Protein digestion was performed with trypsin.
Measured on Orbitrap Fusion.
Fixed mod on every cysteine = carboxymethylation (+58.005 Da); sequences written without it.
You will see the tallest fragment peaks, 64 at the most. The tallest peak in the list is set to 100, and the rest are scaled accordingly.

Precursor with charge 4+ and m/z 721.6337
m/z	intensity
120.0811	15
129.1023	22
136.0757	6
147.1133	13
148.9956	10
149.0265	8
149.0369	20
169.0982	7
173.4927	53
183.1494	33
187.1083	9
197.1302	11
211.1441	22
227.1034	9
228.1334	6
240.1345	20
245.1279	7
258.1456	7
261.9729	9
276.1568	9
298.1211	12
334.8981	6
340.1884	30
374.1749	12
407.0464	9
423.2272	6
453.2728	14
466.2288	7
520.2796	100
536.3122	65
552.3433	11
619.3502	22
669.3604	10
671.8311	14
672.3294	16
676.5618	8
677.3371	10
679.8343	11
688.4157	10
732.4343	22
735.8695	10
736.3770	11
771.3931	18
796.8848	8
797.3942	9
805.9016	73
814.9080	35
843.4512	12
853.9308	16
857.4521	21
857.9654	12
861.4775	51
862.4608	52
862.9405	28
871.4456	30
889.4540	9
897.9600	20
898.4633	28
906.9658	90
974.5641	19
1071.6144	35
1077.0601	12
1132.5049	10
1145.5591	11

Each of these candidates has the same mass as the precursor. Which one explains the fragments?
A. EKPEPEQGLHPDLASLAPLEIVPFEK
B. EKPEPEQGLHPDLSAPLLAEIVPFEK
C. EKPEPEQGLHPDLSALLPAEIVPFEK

A
How many b and y ions does each candidate match? 17 for A, 11 for B and 12 for C.

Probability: 99%
Interpreted peaks: 120.0811 is immonium F, 129.1023 is y1-18, 147.1133 is y1, 169.0982 is b3-18(2+), 183.1494 is int PL-28, 197.1302 is int VP, 211.1441 is int PL, 227.1034 is int PE, 240.1345 is b2-18, 245.1279 is int PF, 258.1456 is b2, 276.1568 is y2, 340.1884 is int PLE, 374.1749 is int PFE, 423.2272 is y3, 453.2728 is int PLEI, 466.2288 is b4-18, 520.2796 is y4, 536.3122 is y9(2+), 552.3433 is int PLEIV, 619.3502 is y5, 732.4343 is y6, 735.8695 is b13(2+), 736.3770 is b13(2+) iso1, 771.3931 is b14(2+), 805.9016 is b15-18(2+), 814.9080 is b15(2+), 861.4775 is y7, 862.9405 is b16-17(2+), 871.4456 is b16(2+), 897.9600 is b17-18(2+), 898.4633 is b17-18(2+) iso1, 906.9658 is b17(2+), 974.5641 is y8, 1071.6144 is y9, 1145.5591 is b10